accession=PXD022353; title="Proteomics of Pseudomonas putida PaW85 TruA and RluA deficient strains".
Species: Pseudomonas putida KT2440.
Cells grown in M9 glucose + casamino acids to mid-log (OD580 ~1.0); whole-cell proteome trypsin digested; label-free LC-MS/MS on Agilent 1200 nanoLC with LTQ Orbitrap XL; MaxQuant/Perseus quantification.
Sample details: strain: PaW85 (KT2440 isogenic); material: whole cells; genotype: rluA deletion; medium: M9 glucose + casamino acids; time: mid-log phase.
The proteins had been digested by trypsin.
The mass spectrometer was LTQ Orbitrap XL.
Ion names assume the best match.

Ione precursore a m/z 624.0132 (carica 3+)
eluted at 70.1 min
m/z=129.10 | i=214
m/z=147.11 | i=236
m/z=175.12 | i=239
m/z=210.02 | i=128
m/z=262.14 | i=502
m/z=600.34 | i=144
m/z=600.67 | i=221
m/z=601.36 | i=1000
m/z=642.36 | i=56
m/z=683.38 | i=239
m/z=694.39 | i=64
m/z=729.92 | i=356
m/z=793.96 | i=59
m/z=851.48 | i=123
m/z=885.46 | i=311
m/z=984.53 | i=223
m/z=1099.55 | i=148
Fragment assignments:
175.12	y1 +R
642.36	y5
601.36	y10^2
694.39	y12^2 +AD
729.92	y13^2 +A
793.96	y14^2 +K
851.48	y15^2 +D
600.34	y16^3 +P
Candidates:
- APDKAADPIIVHPDVRR | 90%
Formula: C82H136N26O24 | Monoisotopic mass: 1869.0221 Da | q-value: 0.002 | Measured neutral mass: 1869.018 Da | Stretches of unproven order: A6-D7, P8-H12, P13-R16